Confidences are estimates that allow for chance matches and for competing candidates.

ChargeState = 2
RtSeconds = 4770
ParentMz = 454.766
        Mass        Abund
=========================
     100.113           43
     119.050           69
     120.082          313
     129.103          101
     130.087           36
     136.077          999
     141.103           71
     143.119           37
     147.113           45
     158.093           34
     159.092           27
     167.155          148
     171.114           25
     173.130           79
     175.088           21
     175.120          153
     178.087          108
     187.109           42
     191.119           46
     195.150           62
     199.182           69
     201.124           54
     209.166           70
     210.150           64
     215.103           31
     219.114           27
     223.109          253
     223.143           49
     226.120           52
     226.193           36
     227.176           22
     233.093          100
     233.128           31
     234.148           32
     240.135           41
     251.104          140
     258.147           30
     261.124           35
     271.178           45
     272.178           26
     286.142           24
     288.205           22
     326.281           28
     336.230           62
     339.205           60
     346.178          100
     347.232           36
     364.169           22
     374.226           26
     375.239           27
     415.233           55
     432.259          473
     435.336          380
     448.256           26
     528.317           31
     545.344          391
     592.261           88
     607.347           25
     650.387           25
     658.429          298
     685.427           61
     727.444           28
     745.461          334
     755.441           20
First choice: YSLLGSIR (confidence 99%)
Cleavages seen: 7 of 7; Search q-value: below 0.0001; From protein: NADH-ubiquinone oxidoreductase chain 1 (NAD1, Q9B8D6); Protein's organism: Candida albicans; Order taken from the database: none
Peak labels: 136.077: Imm-Y, 143.119: internal-LG-CO, 158.093: y1-NH3, 171.114: internal-LG, 173.130: internal-SL-CO, 175.120: y1, 199.182: internal-LL-CO, 201.124: internal-SL, 223.109: a2, 227.176: internal-LL, 233.093: b2-H2O, 240.135: internal-LGS-H2O, 251.104: b2, 258.147: internal-LGS, 271.178: y2-NH3, 288.205: y2, 346.178: b3-H2O, 375.239: y3, 415.233: y4-NH3, 432.259: y4, 528.317: y5-NH3, 545.344: y5, 658.429: y6, 727.444: y7-H2O, 745.461: y7

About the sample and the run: The specimen is from Candida albicans. Recorded for this sample: material: isolated mitochondria; extract: FASP trypsin digest. Digestion was done with trypsin. Spectra were recorded on LTQ Orbitrap Elite using HCD fragmentation.